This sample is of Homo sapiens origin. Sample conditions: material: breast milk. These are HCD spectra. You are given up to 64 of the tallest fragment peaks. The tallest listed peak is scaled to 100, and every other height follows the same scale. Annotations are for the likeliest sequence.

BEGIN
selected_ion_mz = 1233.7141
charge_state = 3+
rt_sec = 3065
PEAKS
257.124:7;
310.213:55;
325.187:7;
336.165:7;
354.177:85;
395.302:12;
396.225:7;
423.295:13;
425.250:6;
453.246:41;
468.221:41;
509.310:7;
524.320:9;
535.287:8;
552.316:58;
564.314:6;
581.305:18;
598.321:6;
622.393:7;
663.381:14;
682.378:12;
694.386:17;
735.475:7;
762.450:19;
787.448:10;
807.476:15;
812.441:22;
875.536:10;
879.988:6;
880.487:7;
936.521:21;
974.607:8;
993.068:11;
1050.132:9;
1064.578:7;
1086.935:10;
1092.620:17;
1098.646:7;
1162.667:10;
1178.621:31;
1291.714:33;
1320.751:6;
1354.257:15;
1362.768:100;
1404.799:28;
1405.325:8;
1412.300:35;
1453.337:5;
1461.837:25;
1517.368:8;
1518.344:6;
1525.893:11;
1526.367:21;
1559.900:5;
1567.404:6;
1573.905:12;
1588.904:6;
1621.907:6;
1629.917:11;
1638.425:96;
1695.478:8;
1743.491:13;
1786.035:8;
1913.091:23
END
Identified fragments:
y24++	1362.77
y29++	1638.43
y3	354.18
int(PQQVV)	552.32
b3	310.21
int(PQQV)	453.25
y4	468.22
y25++	1412.30
y11	1291.71
y10	1178.62
y12	1404.80
y26++	1461.84
y17	1913.09
y8	936.52
y5	581.31
y6	694.39
y24-NH3++	1354.26
y7	807.48
int(PIPQQV)	663.38
y31++	1743.49
b4	423.30
a4	395.30
y29-NH3++	1629.92
y31+++	1162.67
b8	875.54
b16	1786.04
b9	974.61
y27-NH3++	1517.37
int(PVQ)	325.19
int(PVQALL)	622.39
int(PVQAL)	509.31
y2	257.12
int(PVQA)	396.23
y3-H2O	336.17
y9	1064.58
int(PIPQQ)	564.31
y14	1588.90
y26-NH3++	1453.34
Peptide: VLPIPQQVVPYPQRAVPVQALLLNQELLLNPTH isolated at M+1 [0.90]
Modifications: none
Calculated mass: 3697.1083 Da
Organism: Homo sapiens
Order taken from the database: V1-L2, P5-Q7, P10-V16, P17-Q19, A20-L21, T32-H33